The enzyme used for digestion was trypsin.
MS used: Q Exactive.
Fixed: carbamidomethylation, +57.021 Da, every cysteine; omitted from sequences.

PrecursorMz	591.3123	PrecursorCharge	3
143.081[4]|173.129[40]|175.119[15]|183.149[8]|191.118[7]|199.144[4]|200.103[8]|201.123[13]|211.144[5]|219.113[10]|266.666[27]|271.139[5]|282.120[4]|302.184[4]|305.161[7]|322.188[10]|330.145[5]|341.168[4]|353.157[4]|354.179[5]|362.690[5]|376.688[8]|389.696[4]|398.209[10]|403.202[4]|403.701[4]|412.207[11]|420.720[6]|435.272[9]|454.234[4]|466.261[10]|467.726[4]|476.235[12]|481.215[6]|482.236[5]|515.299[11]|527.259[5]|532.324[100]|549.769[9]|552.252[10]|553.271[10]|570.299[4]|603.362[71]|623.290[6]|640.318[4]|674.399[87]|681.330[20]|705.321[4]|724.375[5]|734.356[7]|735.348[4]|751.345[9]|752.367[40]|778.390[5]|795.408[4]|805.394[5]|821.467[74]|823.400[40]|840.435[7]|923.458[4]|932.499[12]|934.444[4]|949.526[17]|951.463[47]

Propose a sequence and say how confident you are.
SLGSHAQAAQFAAPIFR
Estimated confidence: very strong

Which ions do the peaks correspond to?
143.081 int. AA | 173.129 a2 | 175.119 y1 | 183.149 int. PI-CO | 191.118 int. FA-CO | 200.103 int. AQ | 201.123 b2 | 211.144 int. PI | 219.113 int. FA | 266.666 y4(2+) | 271.139 int. AQA | 282.120 int. GSH | 302.184 y5(2+) | 305.161 y2-NH3 | 322.188 y2 | 341.168 b7(2+) | 353.157 int. GSHA | 376.688 b8(2+) | 403.202 b9-H2O(2+) | 403.701 b9-H2O(2+) M+1 | 412.207 b9(2+) | 435.272 y3 | 467.726 b10-NH3(2+) | 476.235 b10(2+) | 482.236 b5 | 515.299 y4-NH3 | 532.324 y4 | 549.769 b11(2+) | 553.271 b6 | 603.362 y5 | 674.399 y6 | 681.330 b7 | 724.375 a8 | 734.356 b8-H2O | 735.348 b8-NH3 | 752.367 b8 | 795.408 a9 | 805.394 b9-H2O | 821.467 y7 | 823.400 b9 | 932.499 y8-NH3 | 934.444 b10-NH3 | 949.526 y8 | 951.463 b10

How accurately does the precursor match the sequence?
From the calculated m/z, 591.3128, an error of -0.8 ppm follows.

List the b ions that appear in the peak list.
b2, b5, b6, b7, b8, b9, b10 and b11.